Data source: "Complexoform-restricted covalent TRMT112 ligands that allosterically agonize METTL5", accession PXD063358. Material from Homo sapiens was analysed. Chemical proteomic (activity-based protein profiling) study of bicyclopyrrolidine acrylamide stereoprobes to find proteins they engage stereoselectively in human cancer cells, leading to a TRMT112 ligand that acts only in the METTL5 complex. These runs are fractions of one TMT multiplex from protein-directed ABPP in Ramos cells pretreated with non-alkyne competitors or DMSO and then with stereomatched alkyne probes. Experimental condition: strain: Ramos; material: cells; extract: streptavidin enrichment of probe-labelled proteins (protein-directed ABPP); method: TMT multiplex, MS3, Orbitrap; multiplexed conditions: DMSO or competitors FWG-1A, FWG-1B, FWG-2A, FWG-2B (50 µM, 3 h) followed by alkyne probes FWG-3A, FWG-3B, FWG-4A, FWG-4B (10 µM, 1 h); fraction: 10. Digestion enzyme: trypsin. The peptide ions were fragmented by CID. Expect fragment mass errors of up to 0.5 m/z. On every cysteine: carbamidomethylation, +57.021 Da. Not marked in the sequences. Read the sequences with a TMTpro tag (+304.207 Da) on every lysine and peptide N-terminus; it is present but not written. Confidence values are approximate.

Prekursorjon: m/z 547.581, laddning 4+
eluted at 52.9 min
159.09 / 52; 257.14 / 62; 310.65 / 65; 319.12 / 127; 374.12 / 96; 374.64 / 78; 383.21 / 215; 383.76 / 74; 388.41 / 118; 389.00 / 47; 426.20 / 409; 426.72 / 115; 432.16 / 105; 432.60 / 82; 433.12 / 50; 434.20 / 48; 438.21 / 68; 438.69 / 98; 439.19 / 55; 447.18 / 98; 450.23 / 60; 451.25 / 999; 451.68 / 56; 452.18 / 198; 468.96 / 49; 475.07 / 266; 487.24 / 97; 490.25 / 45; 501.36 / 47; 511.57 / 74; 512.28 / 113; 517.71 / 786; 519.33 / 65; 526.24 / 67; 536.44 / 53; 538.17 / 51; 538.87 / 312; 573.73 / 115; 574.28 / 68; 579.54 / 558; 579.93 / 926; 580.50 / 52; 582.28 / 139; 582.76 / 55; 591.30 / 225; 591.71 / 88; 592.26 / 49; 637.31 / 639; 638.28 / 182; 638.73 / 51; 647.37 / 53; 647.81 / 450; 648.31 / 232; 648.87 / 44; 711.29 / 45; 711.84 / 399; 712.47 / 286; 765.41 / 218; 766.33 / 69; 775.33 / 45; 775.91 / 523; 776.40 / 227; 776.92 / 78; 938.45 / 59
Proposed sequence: KNTAASLQQWK
How sure: 99%
Elemental formula: C80[13C]21H166N20[15N]6O26
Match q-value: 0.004
Source protein: Survival motor neuron protein (SMN1, Q16637)
Location: 83-93
Protein's organism: Homo sapiens
Neutral mass: 2186.295 Da
Residues whose order the peaks leave open: K1-N2, T3-A4, A5-S6
Explained peaks: 451.25 -> y1+, 637.31 -> y2+, 319.12 -> y2++, 765.41 -> y3+, 383.21 -> y3++, 447.18 -> y4++, 426.20 -> b2++, 512.28 -> b4++, 591.30 -> b6++, 647.81 -> b7++, 711.84 -> b8++, 775.91 -> b9++, 573.73 -> y7-H2O++, 159.09 -> immonium W, 638.28 -> y2+ isotope, 766.33 -> y3+ isotope